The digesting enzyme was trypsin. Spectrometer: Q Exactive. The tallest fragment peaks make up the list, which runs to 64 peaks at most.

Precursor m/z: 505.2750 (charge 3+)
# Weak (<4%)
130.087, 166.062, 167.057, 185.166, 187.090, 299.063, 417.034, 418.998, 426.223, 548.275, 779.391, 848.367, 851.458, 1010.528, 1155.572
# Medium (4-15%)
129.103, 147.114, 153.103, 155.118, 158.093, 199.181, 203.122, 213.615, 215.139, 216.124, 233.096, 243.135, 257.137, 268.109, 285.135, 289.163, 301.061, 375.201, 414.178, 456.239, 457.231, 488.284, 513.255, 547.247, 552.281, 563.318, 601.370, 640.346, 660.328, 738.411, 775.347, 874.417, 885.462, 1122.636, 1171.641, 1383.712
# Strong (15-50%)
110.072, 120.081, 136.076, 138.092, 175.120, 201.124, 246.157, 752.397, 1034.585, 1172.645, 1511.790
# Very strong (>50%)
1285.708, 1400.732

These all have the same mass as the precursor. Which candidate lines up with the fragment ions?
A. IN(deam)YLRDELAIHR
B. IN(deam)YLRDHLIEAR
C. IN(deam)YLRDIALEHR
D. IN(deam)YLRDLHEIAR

The answer is B. Count the b and y ions that match: 4 for A, 9 for B, 4 for C and 7 for D.

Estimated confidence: 0.98
Ion assignments:
| m/z | ion |
|---|---|
| 110.072 | Imm-H |
| 136.076 | Imm-Y |
| 158.093 | y1-17 |
| 175.120 | y1 |
| 201.124 | a2 |
| 215.139 | int. IE-28 |
| 243.135 | int. IE |
| 246.157 | y2 |
| 375.201 | y3 |
| 457.231 | b7^2 |
| 488.284 | y4 |
| 601.370 | y5 |
| 1122.636 | y9 |
| 1285.708 | y10 |
| 1383.712 | y11-17 |
| 1400.732 | y11 |